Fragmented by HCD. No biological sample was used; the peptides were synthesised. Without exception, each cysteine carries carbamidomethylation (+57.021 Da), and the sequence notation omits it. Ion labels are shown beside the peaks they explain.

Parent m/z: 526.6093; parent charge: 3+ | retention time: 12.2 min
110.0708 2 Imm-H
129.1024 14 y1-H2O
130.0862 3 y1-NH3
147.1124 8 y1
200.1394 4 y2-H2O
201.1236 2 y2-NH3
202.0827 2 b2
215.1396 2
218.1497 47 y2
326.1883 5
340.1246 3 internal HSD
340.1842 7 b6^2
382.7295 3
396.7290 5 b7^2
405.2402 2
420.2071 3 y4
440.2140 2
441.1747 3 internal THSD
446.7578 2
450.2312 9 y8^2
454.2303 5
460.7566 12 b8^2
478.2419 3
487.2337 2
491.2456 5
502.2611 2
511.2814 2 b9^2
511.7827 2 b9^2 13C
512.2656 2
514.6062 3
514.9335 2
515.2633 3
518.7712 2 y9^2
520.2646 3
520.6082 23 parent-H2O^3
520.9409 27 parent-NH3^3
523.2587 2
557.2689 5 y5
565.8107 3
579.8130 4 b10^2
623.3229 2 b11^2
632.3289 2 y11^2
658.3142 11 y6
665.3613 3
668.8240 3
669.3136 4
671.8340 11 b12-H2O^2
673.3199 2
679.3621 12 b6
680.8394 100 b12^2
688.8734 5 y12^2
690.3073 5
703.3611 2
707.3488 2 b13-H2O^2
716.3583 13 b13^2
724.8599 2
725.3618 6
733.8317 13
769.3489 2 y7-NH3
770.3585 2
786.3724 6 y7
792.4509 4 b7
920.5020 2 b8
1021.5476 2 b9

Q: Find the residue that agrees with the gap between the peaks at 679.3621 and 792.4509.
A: Here the gap is 113.0888, a match for leucine or isoleucine (L/I) with its residue mass of 113.0841.

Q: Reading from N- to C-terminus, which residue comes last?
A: Lysine, symbol K.

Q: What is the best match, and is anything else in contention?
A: {"SNLRAHLQTHSDAK": 0.99}